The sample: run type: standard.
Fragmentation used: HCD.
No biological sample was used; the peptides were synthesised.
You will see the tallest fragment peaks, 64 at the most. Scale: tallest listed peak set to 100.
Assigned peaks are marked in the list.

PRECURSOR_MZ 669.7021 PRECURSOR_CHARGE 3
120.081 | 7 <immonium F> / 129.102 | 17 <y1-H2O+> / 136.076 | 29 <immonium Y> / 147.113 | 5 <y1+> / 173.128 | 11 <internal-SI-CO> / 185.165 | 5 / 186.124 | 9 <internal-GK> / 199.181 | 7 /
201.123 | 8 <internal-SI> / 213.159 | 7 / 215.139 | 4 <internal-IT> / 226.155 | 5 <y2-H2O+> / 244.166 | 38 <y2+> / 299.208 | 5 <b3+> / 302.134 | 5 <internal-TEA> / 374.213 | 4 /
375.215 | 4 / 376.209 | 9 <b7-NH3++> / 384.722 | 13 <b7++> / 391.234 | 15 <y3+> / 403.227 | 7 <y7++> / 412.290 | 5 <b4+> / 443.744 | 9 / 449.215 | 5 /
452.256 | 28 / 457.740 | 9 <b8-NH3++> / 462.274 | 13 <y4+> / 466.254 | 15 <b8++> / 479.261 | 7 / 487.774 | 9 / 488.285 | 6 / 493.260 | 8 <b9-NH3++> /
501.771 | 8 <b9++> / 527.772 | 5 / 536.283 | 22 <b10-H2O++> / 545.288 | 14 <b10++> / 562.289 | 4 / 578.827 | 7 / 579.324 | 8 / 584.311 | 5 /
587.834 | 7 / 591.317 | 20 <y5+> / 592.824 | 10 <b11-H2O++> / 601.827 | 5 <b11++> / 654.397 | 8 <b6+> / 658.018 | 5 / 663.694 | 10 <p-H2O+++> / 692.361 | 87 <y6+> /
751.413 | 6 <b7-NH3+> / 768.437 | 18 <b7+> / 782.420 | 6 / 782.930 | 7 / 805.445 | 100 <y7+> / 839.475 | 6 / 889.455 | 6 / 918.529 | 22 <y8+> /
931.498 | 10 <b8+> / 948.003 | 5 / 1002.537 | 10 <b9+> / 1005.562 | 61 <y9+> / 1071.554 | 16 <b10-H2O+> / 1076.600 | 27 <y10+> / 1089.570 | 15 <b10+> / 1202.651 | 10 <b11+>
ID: LGKINQNYASIITEAFPK
P(correct): 99%
Modifications: none | Calculated mass: 2006.0837 Da | Mass error: +0.4 ppm | Matched intensity: 82% | Measured neutral mass: 2006.084 Da | Order not shown by the fragments: L1-K3, N5-Q6